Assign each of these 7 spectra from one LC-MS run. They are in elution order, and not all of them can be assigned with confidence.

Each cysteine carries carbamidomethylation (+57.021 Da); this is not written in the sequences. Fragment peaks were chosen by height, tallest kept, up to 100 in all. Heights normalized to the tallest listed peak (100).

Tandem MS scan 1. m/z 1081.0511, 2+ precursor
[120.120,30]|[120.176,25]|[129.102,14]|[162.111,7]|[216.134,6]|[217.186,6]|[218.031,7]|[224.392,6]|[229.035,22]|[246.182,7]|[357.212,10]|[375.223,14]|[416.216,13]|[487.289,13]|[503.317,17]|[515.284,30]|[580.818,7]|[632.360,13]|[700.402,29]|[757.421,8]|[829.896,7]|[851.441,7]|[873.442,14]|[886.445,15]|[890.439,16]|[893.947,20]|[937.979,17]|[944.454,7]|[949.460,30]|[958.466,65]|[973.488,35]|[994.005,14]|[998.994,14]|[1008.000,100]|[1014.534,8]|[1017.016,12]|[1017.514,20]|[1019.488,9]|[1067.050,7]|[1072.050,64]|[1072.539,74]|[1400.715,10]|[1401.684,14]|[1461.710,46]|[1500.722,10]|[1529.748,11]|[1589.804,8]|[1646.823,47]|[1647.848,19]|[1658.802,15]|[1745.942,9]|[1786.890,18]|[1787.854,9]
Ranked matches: {"QLQESQTSGDVKVEEKLDK": "probable"}
Molecular formula: C90H153N25O36
Theoretical neutral mass: 2160.0910 Da
Share of listed intensity explained: 41%
Identified fragments: 129.102: y1-H2O, 357.212: y3-H2O, 375.223: y3, 503.317: y4, 632.360: y5, 829.896: b15^2, 893.947: b16^2, 998.994: b18-H2O^2, 1008.000: b18^2, 1017.016: y18^2, 1017.514: y18^2 iso1, 1072.050: prec-H2O^2, 1072.539: prec-NH3^2, 1400.715: b13, 1529.748: b14, 1658.802: b15, 1786.890: b16

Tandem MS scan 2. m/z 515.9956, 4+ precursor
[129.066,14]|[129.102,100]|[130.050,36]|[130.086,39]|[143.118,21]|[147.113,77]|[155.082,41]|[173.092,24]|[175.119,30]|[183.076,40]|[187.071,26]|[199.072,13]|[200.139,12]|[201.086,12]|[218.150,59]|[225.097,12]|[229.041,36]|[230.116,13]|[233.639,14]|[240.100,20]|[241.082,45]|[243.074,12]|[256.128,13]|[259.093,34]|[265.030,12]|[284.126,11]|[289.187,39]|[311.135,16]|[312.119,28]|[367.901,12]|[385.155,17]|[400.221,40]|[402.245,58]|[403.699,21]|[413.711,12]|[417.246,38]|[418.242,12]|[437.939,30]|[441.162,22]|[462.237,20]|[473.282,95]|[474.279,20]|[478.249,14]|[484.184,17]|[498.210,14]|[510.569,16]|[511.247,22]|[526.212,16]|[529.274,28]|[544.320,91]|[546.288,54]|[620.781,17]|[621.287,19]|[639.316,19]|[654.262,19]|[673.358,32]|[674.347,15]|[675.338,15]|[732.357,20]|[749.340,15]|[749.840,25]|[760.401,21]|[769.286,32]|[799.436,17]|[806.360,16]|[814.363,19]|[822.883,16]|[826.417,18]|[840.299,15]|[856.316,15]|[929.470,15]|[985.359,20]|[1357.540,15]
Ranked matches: {"EAEEEEKKVEGAGEEQAAK": "probable"}
Molecular formula: C84H137N23O37
Theoretical neutral mass: 2059.9546 Da
Share of listed intensity explained: 33%
Identified fragments: 129.102: y1-H2O, 130.086: y1-NH3, 147.113: y1, 173.092: a2, 183.076: b2-H2O, 200.139: y2-H2O, 201.086: b2, 218.150: y2, 289.187: y3, 312.119: b3-H2O, 400.221: y4-NH3, 417.246: y4, 441.162: b4-H2O, 546.288: y5, 732.357: y7, 749.340: b14-H2O^2, 749.840: b14-H2O^2 iso1
Probable co-eluting peptide: QNYHQDSEAAINR, 3+, precursor 515.91. Ions: 175.119: y1, 402.245: y3, 473.282: y4, 544.320: y5, 673.358: y6

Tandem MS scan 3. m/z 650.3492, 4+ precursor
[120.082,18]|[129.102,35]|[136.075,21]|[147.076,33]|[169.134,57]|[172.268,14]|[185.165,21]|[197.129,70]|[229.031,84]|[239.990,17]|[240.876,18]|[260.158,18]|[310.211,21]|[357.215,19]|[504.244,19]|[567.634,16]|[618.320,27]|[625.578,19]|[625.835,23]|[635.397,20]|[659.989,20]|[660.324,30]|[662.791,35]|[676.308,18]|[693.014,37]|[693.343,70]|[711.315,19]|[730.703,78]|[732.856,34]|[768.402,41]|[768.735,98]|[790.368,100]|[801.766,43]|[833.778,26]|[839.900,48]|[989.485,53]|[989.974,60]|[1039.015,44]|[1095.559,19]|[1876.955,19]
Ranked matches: {"VPVILVGNKVDLESEREVSSSEGR": "probable"}
Molecular formula: C110H188N32O40
Theoretical neutral mass: 2597.3661 Da
Share of listed intensity explained: 58%
Identified fragments: 169.134: a2, 197.129: b2, 659.989: y18^3, 660.324: y18^3 iso1, 676.308: y12^2, 693.014: y19^3, 693.343: y19^3 iso1, 730.703: y20^3, 732.856: y13^2, 768.402: y21^3, 768.735: y21^3 iso1, 790.368: y14^2, 833.778: y23^3, 839.900: y15^2, 989.485: y18^2, 1039.015: y19^2, 1095.559: y20^2

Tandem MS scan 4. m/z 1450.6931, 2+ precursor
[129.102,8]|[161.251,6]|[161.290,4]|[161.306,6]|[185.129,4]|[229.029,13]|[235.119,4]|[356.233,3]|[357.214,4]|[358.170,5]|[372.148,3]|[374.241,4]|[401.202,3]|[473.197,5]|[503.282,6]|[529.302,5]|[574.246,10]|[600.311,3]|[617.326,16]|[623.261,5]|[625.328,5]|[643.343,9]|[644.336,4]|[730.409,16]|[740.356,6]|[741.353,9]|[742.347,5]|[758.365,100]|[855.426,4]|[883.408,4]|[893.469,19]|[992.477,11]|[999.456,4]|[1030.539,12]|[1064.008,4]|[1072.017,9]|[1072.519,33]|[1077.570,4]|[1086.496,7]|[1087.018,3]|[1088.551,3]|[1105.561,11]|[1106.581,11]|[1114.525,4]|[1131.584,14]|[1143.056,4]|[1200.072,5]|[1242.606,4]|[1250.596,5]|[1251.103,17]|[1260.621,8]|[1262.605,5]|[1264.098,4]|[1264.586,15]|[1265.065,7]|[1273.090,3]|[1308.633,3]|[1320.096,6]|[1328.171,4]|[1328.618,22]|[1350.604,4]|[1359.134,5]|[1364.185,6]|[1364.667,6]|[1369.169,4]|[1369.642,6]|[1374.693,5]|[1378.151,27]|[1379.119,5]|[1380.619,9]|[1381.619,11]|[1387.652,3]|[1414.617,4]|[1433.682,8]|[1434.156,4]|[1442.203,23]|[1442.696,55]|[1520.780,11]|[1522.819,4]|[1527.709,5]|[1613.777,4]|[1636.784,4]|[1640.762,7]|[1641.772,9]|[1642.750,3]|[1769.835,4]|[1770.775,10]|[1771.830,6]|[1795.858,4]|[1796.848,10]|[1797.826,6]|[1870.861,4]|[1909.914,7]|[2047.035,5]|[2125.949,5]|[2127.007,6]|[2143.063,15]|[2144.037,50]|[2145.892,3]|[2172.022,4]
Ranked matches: {"LATDKNDPHLCDFIETHYLNEQVK": "confident"}
Molecular formula: C127H194N34O42S
Theoretical neutral mass: 2899.3811 Da
Share of listed intensity explained: 53%
Identified fragments: 129.102: y1-H2O, 185.129: b2, 235.119: internal PH, 357.214: y3-NH3, 358.170: internal DKN, 374.241: y3, 401.202: b4, 473.197: internal DKND, 503.282: y4, 529.302: b5, 617.326: y5, 623.261: internal PHLCD, 625.328: b6-H2O, 643.343: b6, 730.409: y6, 740.356: b7-H2O, 741.353: b7-NH3, 758.365: b7, 855.426: b8, 893.469: y7, 992.477: b9, 1030.539: y8, 1072.017: y17^2, 1077.570: a10, 1088.551: b10-NH3, 1105.561: b10, 1131.584: y9, 1242.606: y10-H2O, 1250.596: y20^2, 1260.621: y10, 1264.098: b21^2, 1380.619: b12, 1381.619: b12 iso1, 1442.203: prec-NH3^2, 1442.696: prec-NH3^2 iso1, 1520.780: y12, 1527.709: b13, 1640.762: b14, 1641.772: b14 iso1, 1769.835: b15, 1795.858: y14, 1870.861: b16, 2143.063: y17

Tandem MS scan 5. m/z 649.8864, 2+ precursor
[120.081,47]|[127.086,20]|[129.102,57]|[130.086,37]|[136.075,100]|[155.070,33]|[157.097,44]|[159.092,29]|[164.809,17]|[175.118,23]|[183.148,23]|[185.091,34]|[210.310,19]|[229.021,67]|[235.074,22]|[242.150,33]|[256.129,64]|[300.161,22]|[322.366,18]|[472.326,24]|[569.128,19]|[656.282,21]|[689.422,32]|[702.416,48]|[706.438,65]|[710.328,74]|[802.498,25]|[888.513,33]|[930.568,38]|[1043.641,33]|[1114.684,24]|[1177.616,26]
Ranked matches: {"SPALQILLTNTK": "probable"}
Molecular formula: C58H103N15O18
Theoretical neutral mass: 1297.7606 Da
Share of listed intensity explained: 33%
Identified fragments: 129.102: y1-H2O, 130.086: y1-NH3, 157.097: a2, 185.091: b2, 256.129: b3, 689.422: y6, 802.498: y7, 930.568: y8, 1043.641: y9, 1114.684: y10

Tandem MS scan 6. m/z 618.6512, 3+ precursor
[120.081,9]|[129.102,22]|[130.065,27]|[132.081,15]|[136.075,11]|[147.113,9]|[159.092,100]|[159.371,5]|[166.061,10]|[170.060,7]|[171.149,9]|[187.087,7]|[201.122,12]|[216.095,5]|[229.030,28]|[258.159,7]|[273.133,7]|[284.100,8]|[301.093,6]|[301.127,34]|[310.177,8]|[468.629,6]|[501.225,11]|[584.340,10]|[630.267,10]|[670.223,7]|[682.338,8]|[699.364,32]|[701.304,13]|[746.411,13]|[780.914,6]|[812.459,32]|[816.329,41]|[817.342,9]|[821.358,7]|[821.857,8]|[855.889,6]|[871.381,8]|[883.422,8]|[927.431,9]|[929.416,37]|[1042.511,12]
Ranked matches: {"DLKLDNILLDAEGHCK": "confident"}
Molecular formula: C79H132N22O27S
Theoretical neutral mass: 1852.9353 Da
Share of listed intensity explained: 37%
Identified fragments: 129.102: y1-H2O, 147.113: y1, 201.122: a2, 501.225: y4, 630.267: y5, 682.338: b6-NH3, 699.364: b6, 701.304: y6, 812.459: b7, 816.329: y7, 929.416: y8, 1042.511: y9

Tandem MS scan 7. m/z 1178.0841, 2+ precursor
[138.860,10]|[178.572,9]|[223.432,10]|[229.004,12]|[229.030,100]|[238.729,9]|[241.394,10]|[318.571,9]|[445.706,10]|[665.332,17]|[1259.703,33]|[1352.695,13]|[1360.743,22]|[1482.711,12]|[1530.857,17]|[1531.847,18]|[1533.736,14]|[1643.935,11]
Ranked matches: {"DGCEYSLGLTPTGILIFEGANK": "possible"}
Identified fragments: 665.332: y6, 1259.703: y12, 1360.743: y13, 1530.857: y15, 1531.847: y15 iso1, 1643.935: y16

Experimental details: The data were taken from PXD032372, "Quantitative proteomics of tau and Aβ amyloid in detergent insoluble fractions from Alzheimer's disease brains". The sample derives from Homo sapiens. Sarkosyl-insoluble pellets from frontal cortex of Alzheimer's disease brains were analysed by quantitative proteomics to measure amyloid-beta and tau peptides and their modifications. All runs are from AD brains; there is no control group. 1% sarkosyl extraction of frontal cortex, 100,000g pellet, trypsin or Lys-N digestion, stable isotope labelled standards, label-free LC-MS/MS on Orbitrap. Experimental condition: material: frontal cortex; clinical group: Alzheimer's disease. The proteins had been digested by trypsin. Mass spectrometer: Orbitrap Eclipse. Fragmentation method: HCD.